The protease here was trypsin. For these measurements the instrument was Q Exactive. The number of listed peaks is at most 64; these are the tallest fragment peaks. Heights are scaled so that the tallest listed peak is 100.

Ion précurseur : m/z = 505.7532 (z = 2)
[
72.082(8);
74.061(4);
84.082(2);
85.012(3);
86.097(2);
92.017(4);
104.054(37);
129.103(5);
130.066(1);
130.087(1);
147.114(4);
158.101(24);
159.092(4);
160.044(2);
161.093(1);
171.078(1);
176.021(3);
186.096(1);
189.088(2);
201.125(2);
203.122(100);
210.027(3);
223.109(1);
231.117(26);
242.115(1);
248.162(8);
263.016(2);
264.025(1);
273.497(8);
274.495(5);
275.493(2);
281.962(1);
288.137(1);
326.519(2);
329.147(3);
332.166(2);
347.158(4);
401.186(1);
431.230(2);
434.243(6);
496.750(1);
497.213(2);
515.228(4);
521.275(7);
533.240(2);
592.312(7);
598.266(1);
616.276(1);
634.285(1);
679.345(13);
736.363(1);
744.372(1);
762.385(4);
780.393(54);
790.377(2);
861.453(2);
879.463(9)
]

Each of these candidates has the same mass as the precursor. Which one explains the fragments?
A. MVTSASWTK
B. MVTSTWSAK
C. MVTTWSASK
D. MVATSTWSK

A = MVTSASWTK.

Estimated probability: 99%
Labelled peaks: y1 (147.114), y2 (248.162), y3 (434.243), y4 (521.275), y5 (592.312), y6 (679.345), y7 (780.393), y8 (879.463), b2 (231.117), b3 (332.166), y1-H2O (129.103), y1-NH3 (130.087), y7-H2O (762.385), y8-H2O (861.453), y8-H2O²⁺ (431.230), b4-H2O (401.186), a2 (203.122), precursor-H2O²⁺ (496.750), internal TS-CO (161.093), internal TS-H2O (171.078), internal TS (189.088), internal VT (201.125), internal WT (288.137), internal TSAS (347.158), imm. V (72.082), imm. T (74.061), imm. K-NH3 (84.082), imm. M (104.054), imm. W (159.092)